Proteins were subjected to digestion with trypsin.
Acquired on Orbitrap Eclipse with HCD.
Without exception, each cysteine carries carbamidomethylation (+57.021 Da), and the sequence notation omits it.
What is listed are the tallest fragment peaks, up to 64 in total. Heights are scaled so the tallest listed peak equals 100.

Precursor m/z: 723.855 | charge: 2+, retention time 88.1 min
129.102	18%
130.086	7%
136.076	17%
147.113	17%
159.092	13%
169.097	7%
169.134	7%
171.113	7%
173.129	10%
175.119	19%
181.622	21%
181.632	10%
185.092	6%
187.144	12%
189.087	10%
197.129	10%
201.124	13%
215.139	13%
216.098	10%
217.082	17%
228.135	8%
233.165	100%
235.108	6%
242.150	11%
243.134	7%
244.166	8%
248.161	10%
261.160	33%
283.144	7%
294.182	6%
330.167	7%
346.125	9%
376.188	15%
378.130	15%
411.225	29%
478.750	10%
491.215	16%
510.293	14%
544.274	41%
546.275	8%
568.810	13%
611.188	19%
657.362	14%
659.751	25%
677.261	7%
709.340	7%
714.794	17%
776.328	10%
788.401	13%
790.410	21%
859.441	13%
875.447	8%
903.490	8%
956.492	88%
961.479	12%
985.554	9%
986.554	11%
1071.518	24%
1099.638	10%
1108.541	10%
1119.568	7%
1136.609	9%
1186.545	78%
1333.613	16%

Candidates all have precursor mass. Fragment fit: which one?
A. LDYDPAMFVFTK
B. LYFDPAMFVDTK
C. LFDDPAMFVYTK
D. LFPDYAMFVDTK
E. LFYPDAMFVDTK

C

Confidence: 99%
Fragment ions: 129.102 (y1-H2O) | 130.086 (y1-NH3) | 136.076 (immonium Y) | 147.113 (y1) | 169.097 (PA internal) | 233.165 (a2) | 248.161 (y2) | 261.160 (b2) | 376.188 (b3) | 378.130 (FDD internal) | 411.225 (y3) | 478.750 (y8++) | 491.215 (b4) | 510.293 (y4) | 546.275 (PAMFV internal) | 657.362 (y5) | 709.340 (PAMFVY internal) | 788.401 (y6) | 859.441 (y7) | 956.492 (y8) | 1071.518 (y9) | 1186.545 (y10) | 1333.613 (y11)